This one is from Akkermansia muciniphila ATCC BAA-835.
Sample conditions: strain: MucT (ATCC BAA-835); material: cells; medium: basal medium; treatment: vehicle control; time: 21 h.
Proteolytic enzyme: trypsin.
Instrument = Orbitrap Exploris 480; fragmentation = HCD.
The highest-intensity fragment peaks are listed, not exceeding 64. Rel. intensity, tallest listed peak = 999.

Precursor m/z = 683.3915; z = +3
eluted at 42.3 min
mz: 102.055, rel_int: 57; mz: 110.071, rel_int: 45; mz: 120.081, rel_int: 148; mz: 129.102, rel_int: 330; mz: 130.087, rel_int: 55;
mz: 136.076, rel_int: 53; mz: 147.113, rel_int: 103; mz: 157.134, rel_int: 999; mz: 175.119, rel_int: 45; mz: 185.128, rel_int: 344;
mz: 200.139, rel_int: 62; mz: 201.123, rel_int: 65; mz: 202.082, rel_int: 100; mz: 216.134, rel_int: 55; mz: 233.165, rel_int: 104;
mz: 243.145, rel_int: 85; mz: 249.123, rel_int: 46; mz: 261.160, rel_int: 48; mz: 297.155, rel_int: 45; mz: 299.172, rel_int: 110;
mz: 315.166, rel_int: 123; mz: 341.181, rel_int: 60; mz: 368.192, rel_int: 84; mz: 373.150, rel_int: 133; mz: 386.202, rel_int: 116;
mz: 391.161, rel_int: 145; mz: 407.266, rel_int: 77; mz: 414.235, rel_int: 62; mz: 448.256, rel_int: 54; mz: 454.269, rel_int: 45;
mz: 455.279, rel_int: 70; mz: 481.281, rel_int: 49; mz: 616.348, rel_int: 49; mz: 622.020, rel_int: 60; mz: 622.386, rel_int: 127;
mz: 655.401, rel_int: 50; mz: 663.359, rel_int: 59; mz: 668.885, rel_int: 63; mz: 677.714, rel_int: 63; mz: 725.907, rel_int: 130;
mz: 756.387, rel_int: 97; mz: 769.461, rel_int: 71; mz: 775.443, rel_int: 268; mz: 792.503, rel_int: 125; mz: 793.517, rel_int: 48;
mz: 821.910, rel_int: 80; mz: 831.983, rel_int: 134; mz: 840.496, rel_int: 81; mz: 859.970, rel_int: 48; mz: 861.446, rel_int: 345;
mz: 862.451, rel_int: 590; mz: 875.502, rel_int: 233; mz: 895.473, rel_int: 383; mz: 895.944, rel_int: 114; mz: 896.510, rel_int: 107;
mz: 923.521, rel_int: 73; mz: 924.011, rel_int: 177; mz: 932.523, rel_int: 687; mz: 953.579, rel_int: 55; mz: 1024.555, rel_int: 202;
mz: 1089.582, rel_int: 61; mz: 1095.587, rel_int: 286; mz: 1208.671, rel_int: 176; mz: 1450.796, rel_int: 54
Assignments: 102.055 (Imm-E) | 120.081 (Imm-F) | 129.102 (y1-H2O) | 130.087 (y1-NH3) | 147.113 (y1) | 157.134 (a2) | 185.128 (b2) | 201.123 (SL internal) | 202.082 (NS internal) | 216.134 (SK internal) | 233.165 (FI-CO internal) | 243.145 (NK internal) | 261.160 (FI internal) | 297.155 (INS-H2O internal) | 299.172 (b3) | 315.166 (INS internal) | 368.192 (b4-H2O) | 386.202 (b4) | 407.266 (y3) | 414.235 (NSLV internal) | 448.256 (y8²⁺) | 481.281 (b5-H2O) | 622.020 (y17³⁺) | 622.386 (y5) | 668.885 (y12²⁺) | 677.714 (precursor-NH3³⁺) | 725.907 (y13²⁺) | 775.443 (y14²⁺) | 792.503 (y7) | 831.983 (y15²⁺) | 840.496 (b8) | 875.502 (y16²⁺) | 923.521 (y17-H2O²⁺) | 924.011 (y17-NH3²⁺) | 932.523 (y17²⁺) | 953.579 (b9) | 1024.555 (y9) | 1095.587 (y10) | 1208.671 (y11) | 1450.796 (y13)
Proposed sequence: AINSLVNKLAECGLSKFIK
Posterior probability: 99%
Could also be: none in contention
Molecular formula: C92H158N24O26S | Theoretical neutral mass: 2047.1500 Da | Backbone bonds with an ion: 14 of 18 | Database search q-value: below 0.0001 | Taxon: Akkermansia muciniphila